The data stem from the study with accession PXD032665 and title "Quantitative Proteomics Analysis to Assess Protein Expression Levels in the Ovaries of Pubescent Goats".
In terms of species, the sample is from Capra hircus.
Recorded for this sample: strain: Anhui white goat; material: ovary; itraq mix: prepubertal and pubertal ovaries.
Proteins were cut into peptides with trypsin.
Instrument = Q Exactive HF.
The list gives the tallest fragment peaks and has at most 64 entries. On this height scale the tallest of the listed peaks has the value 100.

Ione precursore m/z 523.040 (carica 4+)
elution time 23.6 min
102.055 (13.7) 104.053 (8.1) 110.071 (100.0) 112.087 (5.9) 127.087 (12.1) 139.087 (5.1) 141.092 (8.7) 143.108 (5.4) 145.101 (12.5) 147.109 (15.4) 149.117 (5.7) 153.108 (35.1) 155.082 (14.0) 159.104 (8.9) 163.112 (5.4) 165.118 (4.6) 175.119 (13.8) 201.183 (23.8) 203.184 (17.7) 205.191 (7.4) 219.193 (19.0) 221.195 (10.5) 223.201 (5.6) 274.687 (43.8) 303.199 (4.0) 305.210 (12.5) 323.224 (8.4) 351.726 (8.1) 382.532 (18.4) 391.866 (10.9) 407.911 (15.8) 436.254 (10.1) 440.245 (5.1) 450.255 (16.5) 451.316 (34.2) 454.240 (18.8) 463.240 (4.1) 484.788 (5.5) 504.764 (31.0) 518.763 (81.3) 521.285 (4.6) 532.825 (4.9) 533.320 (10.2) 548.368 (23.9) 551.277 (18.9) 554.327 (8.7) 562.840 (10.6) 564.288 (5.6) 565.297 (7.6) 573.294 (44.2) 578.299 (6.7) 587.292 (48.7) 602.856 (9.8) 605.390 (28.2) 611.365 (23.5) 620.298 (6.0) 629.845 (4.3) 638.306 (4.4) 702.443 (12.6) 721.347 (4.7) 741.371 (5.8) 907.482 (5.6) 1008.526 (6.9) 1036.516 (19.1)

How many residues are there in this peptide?
13 residues.

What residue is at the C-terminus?
Lysine (K)

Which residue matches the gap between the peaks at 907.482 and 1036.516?
Measured gap 129.034 versus residue mass 129.043: a match to glutamate (E).

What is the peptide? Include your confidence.
- (itraq8)-TDRTEEHLTPGPK(itraq8) | almost certain, 99%

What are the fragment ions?
ion	m/z
y1 +K(itraq8)	451.316
y2 +P	548.368
y2²⁺	274.687
y3 +G	605.390
y3²⁺	303.199
y4 +P	702.443
y4²⁺	351.726
b2 +(itraq8)-TD	521.285
b5 +RTE	907.482
b5²⁺	454.240
b6 +E	1036.516
b6²⁺	518.763
b7²⁺ +H	587.292
b7³⁺	391.866
b9³⁺ +LT	463.240
a6	1008.526
internal-PG-CO	127.087
internal-PG	155.082
imm(E)	102.055
imm(H)	110.071
imm(R-NH3)	112.087
intact tag	305.210

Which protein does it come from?
Tensin 3 (TNS3, A0A452GB96), residues 495 to 507.